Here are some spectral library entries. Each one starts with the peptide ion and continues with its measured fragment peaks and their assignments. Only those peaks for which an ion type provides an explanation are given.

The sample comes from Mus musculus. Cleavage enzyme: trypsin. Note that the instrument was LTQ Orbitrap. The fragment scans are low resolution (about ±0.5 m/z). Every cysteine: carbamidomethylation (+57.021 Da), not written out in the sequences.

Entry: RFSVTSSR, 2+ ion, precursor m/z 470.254
* 262.25 49 y2
* 349.25 159 y3
* 350.26 23 y3 13C
* 450.31 269 y4
* 451.29 72 y4 13C
* 461.75 999 prec-H2O²⁺
* 490.46 128 b4
* 491.51 41 b4 13C
* 573.45 60 b5-H2O
* 574.52 28 b5-H2O 13C
* 660.46 75 b6-H2O
Confidence: 0.90

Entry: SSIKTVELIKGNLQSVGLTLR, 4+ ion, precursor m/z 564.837
* 389.24 132 y3
* 502.34 192 y4
* 503.33 60 y4 13C
* 504.83 396 y14³⁺ or b14³⁺
* 533.84 372 b15³⁺
* 559.38 698 y5
* 560.28 79 y5 13C
* 585.95 223 b17³⁺
* 636.13 151 b12²⁺
* 658.29 179 y6
* 659.47 55 y6 13C
* 692.63 179 b13²⁺
* 745.47 277 y7
* 746.47 92 y7 13C
* 756.68 331 y14²⁺ or b14²⁺
* 791.42 999 b15-H2O²⁺ or b15-NH3²⁺
* 800.23 389 b15²⁺
* 878.38 182 b17²⁺
Confidence: 0.99

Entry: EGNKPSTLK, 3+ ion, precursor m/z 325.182
* 307.34 999 b6²⁺
* 411.26 66 b4-H2O
Confidence: 0.99